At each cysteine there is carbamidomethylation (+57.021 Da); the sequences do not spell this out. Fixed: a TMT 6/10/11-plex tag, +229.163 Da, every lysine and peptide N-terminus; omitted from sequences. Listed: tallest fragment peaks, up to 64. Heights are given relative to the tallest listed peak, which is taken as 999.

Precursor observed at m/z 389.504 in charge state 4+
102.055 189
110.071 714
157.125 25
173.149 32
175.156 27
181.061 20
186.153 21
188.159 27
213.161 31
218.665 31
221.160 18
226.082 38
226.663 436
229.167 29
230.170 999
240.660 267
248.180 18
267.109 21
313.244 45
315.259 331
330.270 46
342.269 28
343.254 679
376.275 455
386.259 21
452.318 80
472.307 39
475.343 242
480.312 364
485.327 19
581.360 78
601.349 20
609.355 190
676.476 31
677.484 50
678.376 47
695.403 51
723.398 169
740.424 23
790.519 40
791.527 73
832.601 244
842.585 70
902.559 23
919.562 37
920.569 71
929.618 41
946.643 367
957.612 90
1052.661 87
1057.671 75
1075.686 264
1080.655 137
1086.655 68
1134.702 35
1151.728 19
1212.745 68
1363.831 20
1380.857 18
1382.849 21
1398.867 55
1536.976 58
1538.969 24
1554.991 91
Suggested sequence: IHENKVK [0.99]
Modifications: only the fixed ones; Chemical formula: C62[13C]12H126N15[15N]3O17; Intensity explained: 78%; Backbone bonds with an ion: 6 of 6; Source protein: Asporin (ASPN, Q9BXN1); Protein positions: 178-184; Species: Homo sapiens; Neutral mass: 1553.987 Da; Residues whose order the peaks leave open: none
Peak labels: 102.055 is imm(E); 110.071 is imm(H); 230.170 is cleaved tag; 240.660 is b2++; 267.109 is int. HE; 315.259 is a1; 343.254 is b1; 376.275 is y1; 452.318 is a2; 472.307 is int. NK; 475.343 is y2; 480.312 is b2; 581.360 is a3; 601.349 is int. ENK; 609.355 is b3; 695.403 is a4; 723.398 is b4; 832.601 is y3; 929.618 is y4-NH3; 946.643 is y4; 1052.661 is a5; 1057.671 is y5-H2O; 1075.686 is y5; 1080.655 is b5; 1212.745 is y6; 1554.991 is parent

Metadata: Sampled organism(s): Homo sapiens. The proteins were cleaved with trypsin. Data were collected on Q Exactive HF-X. Peaks come from MaxQuant's processed lists, in which most multiply charged fragments are given as 1+.